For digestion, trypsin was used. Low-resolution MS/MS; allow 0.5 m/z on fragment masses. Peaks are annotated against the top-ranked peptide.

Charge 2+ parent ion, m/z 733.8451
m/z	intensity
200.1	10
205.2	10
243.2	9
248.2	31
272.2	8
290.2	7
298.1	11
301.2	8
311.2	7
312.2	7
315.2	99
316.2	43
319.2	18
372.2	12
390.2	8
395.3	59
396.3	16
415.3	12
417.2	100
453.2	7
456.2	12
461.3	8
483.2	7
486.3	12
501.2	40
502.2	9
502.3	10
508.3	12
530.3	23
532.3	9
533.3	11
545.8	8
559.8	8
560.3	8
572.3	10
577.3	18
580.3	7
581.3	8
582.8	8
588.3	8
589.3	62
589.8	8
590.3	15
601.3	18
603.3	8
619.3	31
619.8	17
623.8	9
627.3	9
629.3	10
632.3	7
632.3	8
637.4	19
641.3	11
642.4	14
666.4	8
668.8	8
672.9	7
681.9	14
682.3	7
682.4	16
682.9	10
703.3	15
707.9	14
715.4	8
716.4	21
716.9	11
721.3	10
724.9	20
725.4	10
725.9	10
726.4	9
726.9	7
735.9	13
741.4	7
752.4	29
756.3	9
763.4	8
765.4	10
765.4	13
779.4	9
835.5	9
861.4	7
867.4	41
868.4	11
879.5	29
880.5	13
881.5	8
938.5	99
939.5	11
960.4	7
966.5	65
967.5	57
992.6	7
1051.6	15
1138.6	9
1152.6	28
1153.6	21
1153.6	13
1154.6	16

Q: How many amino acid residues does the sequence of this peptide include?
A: Residues: 12.

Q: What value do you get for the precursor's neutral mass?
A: 1465.676 Da, where the mass equals 2 times (m/z − 1.00728).

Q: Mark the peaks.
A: 248.2 (y2), 298.1 (b3-NH3), 315.2 (b3), 395.3 (y3), 396.3 (y3 M+1), 483.2 (b4-H2O), 501.2 (b4), 502.2 (b4 M+1), 508.3 (y4), 560.3 (a5), 588.3 (b5), 619.3 (y5-H2O), 637.4 (y5), 641.3 (y10++), 724.9 (p-H2O++), 765.4 (y6), 861.4 (y7-H2O), 879.5 (y7), 880.5 (y7 M+1), 966.5 (y8), 1152.6 (y9), 1153.6 (y9 M+1)

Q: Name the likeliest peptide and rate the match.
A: NAEWSNQELFTK
How sure: 99%
Next best: none in contention